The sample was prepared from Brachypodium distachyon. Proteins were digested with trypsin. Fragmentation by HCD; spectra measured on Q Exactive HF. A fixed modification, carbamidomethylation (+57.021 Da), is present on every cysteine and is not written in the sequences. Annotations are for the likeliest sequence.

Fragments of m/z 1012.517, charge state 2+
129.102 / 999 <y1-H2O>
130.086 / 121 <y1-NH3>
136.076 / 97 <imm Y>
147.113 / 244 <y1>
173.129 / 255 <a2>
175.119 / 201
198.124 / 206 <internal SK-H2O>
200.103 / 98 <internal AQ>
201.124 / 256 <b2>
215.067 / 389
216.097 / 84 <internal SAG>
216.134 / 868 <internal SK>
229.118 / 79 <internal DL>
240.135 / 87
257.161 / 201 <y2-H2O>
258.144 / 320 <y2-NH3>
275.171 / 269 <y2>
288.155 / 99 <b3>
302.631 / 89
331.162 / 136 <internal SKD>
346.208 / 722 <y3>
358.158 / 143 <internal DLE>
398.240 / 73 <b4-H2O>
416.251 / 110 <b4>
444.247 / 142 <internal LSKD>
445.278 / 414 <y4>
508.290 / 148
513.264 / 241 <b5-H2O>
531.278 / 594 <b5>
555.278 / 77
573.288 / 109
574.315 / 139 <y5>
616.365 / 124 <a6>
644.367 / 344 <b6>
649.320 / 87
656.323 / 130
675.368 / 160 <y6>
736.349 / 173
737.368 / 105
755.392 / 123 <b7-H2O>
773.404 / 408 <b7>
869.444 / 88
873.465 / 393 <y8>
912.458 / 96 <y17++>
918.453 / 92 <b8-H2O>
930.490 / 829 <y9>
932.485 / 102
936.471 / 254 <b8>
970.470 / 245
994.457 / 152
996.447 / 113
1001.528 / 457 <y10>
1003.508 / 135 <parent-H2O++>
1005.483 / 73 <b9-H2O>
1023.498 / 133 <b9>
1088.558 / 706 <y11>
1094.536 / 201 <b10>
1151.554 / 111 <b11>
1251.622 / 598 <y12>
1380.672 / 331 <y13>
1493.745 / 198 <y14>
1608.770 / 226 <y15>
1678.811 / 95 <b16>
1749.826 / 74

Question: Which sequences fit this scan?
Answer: SLSKDLEYSAGPTTEVAQK, 99%

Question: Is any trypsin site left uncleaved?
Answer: Missed sites: 1, after K4.

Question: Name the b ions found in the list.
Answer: b2, b3, b4, b5, b6, b7, b8, b9, b10, b11 and b16.

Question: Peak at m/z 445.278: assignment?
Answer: The peak at m/z 445.278 is the ion y4, which here means the last 4 residues (VAQK), charge 1+.

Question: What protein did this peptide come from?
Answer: Large ribosomal subunit protein uL18c (LOC100822205, I1GLD7), residues 107 to 125.